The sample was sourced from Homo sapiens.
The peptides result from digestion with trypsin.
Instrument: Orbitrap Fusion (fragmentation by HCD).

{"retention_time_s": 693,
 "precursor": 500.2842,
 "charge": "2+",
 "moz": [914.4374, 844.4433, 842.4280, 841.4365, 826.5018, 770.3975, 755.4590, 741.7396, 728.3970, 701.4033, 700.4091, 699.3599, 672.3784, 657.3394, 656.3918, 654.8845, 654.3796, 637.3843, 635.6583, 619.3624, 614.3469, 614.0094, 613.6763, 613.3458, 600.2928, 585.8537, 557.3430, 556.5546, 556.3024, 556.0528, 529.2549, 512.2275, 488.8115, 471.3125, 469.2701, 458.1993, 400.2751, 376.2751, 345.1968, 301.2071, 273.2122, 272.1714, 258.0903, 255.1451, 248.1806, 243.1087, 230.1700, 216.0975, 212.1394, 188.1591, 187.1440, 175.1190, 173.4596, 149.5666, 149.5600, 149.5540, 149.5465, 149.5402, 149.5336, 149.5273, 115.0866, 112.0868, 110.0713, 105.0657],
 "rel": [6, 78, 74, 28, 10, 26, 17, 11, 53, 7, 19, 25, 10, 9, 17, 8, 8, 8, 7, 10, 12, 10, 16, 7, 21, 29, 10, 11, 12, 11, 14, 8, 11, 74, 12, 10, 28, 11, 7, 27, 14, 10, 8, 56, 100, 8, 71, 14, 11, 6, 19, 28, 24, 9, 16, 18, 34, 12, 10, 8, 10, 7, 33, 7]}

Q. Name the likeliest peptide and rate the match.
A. (+229.16)-AVAPC(+57.02)PR, high

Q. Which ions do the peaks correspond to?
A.
mz,ion
471.3125,b(3)
230.1700,tag ion
255.1451,y(2)-NH3
728.3970,b(5)
400.2751,b(2)
175.1190,y(1)
301.2071,b(1)
699.3599,y(6)
600.2928,y(5)
529.2549,y(4)
273.2122,a(1)
272.1714,y(2)
512.2275,y(4)-NH3
112.0868,imm. R-NH3
Likely also present: (+229.16)-VQQAVAR/2 at m/z 500.81, with b(4) 656.3918, y(6) 672.3784, b(5) 755.4590, b(6) 826.5018